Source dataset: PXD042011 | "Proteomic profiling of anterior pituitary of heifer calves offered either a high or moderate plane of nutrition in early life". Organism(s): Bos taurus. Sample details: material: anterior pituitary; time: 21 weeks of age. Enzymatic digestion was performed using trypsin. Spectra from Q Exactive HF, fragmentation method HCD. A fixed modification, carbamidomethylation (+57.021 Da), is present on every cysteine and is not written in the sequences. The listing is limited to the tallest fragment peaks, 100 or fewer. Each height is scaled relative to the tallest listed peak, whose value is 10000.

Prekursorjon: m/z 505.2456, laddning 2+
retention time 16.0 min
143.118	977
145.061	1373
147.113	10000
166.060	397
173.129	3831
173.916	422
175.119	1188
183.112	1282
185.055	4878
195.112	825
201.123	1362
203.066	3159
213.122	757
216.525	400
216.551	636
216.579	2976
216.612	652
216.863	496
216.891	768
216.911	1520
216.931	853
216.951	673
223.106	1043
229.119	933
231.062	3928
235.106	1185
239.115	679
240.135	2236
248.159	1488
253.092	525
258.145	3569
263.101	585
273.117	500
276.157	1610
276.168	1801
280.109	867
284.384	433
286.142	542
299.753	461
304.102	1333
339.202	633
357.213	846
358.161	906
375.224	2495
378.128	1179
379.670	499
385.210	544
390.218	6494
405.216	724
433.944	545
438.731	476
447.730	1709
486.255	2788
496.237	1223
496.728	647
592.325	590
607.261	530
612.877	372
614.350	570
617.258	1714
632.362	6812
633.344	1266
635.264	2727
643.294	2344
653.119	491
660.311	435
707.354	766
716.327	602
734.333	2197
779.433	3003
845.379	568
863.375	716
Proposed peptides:
- DDFKEVEK [99%]
Modifications: none
Error: +0.3 ppm
Intensity explained: 60%
Bonds covered: 6 of 7
Protein: Chromogranin-A (CHGA, P05059)
Measured neutral mass: 1008.477 Da
Peak labels: y1 147.113 | internal-EV-CO 201.123 | a2 203.066 | internal-EV 229.119 | b2 231.062 | internal-DF-CO 235.106 | y2-H2O 258.145 | internal-DF 263.101 | y2 276.157 | internal-FK 276.168 | y3-H2O 357.213 | internal-EVE 358.161 | y3 375.224 | b3 378.128 | y6++ 390.218 | internal-FKE 405.216 | y7-H2O++ 438.731 | y7++ 447.730 | y4-H2O 486.255 | precursor-H2O++ 496.237 | precursor-NH3++ 496.728 | y5-H2O 614.350 | b5-H2O 617.258 | y5 632.362 | b5 635.264 | b6-H2O 716.327 | b6 734.333 | y6 779.433 | b7-H2O 845.379 | b7 863.375